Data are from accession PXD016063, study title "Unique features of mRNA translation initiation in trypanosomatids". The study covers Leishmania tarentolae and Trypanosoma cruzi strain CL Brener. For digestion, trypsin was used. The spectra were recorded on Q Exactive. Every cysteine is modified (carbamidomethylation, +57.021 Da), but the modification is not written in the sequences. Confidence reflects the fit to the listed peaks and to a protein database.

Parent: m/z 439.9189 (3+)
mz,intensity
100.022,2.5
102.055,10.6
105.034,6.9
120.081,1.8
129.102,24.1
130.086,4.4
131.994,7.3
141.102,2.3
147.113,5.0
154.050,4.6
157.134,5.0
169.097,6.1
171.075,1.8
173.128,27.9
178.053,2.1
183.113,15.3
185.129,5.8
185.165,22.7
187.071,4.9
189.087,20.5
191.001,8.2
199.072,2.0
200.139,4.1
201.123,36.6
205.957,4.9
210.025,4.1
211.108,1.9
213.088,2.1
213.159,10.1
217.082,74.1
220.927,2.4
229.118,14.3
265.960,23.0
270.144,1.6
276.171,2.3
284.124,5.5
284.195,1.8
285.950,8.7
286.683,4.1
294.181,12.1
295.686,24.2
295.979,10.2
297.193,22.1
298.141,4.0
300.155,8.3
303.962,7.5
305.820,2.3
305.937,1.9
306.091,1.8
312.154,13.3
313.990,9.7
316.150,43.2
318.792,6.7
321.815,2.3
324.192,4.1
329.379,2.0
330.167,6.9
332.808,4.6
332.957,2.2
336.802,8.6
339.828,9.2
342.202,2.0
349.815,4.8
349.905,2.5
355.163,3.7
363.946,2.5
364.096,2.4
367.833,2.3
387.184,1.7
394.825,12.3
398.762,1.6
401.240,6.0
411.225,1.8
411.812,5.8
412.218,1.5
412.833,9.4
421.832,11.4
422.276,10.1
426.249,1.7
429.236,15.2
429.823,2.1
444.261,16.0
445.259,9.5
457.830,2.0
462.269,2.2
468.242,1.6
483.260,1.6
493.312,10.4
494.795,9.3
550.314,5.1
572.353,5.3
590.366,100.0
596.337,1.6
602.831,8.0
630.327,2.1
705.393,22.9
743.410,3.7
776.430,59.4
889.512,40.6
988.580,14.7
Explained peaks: 147.113: y1 +K, 294.181: y2 +F, 422.276: y3 +K, 493.312: y4 +A, 590.366: y5 +P, 295.686: y5++, 705.393: y6 +D, 776.430: y7 +A, 889.512: y8 +I, 445.259: y8++, 988.580: y9 +V, 494.795: y9++, 602.831: y11++ +SE, 201.123: b2 +IS, 330.167: b3 +E, 429.236: b4 +V, 129.102: y1-H2O, 130.086: y1-NH3, 276.171: y2-H2O, 550.314: y10-H2O++, 183.113: b2-H2O, 312.154: b3-H2O, 411.225: b4-H2O, 173.128: a2, 401.240: a4, 141.102: int. PA-CO, 157.134: int. IA-CO, 169.097: int. PA, 185.129: int. IA, 185.165: int. VI-CO, 187.071: int. AD, 189.087: int. SE-CO, 199.072: int. SE-H2O, 200.139: int. AK, 211.108: int. EV-H2O, 213.088: int. DP, 213.159: int. VI, 217.082: int. SE, 229.118: int. EV, 284.124: int. ADP, 284.195: int. VIA, 297.193: int. PAK, 298.141: int. SEV-H2O, 300.155: int. IAD, 316.150: int. SEV, 324.192: int. EVI-H2O, 342.202: int. EVI, 355.163: int. ADPA, 412.218: int. DPAK, 444.261: int. PAKF, 102.055: imm E, 120.081: imm F
Assignment: ISEVIADPAKFK (high)
Modifications: none; Elemental formula: C61H100N14O18; Calculated monoisotopic mass: 1316.7340 Da; Error: +0.7 ppm; Organism: Trypanosoma cruzi; Order not fixed by the main ion series: none